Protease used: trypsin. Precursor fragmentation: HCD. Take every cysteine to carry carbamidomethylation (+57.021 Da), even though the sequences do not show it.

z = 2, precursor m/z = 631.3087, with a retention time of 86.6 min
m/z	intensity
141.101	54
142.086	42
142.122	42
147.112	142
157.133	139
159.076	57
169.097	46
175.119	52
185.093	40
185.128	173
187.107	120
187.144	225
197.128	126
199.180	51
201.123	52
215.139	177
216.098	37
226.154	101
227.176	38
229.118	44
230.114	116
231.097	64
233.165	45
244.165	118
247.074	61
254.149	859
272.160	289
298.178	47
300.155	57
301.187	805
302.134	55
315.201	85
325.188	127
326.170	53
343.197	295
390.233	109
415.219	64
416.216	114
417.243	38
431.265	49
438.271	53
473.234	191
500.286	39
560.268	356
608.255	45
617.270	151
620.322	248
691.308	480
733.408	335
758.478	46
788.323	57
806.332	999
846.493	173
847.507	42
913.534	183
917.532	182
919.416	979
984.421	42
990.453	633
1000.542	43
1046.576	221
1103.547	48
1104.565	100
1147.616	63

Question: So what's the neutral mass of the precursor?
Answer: The value is 1260.603 Da, the product of (m/z − 1.00728) and 2.

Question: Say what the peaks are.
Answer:
147.11,y1
157.13,LA-CO internal
159.08,b2
185.13,LA internal
187.14,TL-CO internal
197.13,TL-H2O internal
201.12,LD-CO internal
215.14,TL internal
226.15,y2-H2O
229.12,LD internal
244.17,y2
247.07,DM internal
254.15,b3-H2O
272.16,b3
300.16,ALD internal
301.19,y3
315.20,a4
325.19,b4-H2O
343.20,b4
416.22,y4
438.27,b5-H2O
473.23,y5
560.27,y6
691.31,y7
788.32,y8-H2O
806.33,y8
919.42,y9
990.45,y10
1103.55,y11

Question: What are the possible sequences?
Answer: GTLALDMSGDGPK
How sure: firm

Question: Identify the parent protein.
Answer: Uncharacterized protein (B9G79_09625, A0A1Z3NDF4, Bdellovibrio bacteriovorus), residues 28 to 40.

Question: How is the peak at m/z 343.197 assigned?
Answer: The peak at m/z 343.197 comes from b4, that is, the first 4 residues (GTLA), charge 1+.

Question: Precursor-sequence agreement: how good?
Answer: Calculation gives m/z 631.3083, hence an error of +0.7 ppm.